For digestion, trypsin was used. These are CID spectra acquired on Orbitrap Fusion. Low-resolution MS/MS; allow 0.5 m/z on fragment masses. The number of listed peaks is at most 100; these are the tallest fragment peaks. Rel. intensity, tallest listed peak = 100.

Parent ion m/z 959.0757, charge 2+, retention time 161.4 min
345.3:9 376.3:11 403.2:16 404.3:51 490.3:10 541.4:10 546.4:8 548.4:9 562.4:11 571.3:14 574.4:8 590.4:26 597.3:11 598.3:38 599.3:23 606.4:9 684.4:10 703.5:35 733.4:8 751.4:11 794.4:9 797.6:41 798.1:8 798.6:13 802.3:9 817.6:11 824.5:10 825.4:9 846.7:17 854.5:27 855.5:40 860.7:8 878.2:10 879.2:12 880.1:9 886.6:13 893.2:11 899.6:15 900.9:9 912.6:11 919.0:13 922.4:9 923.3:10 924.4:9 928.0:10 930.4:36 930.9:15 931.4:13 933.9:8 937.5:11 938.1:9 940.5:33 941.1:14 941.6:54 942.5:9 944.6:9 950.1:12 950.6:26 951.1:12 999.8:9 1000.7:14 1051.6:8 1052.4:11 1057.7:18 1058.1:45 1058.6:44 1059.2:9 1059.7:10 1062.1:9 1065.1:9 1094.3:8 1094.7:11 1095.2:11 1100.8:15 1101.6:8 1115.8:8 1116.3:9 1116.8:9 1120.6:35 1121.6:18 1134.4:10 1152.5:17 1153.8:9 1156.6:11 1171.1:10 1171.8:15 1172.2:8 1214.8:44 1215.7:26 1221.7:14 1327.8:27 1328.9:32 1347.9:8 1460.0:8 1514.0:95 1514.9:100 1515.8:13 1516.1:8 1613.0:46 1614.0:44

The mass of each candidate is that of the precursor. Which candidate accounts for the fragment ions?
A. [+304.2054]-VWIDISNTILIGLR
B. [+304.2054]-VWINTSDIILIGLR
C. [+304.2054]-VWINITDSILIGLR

B: [+304.2054]-VWINTSDIILIGLR. Totals of matched b and y ions: 12 for A, 17 for B and 14 for C.

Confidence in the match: almost certain
Labelled peaks: 345.3 (y3), 376.3 (a1), 404.3 (b1), 562.4 (a2), 571.3 (y5), 590.4 (b2), 684.4 (y6), 703.5 (b3), 797.6 (y7), 817.6 (b4), 912.6 (y8), 950.1 (precursor-H2O²⁺), 999.8 (y9), 1100.8 (y10), 1101.6 (y10 iso1), 1120.6 (b7), 1121.6 (b7 iso1), 1214.8 (y11), 1327.8 (y12), 1328.9 (b9-H2O), 1460.0 (b10), 1514.0 (y13), 1514.9 (y13 iso1)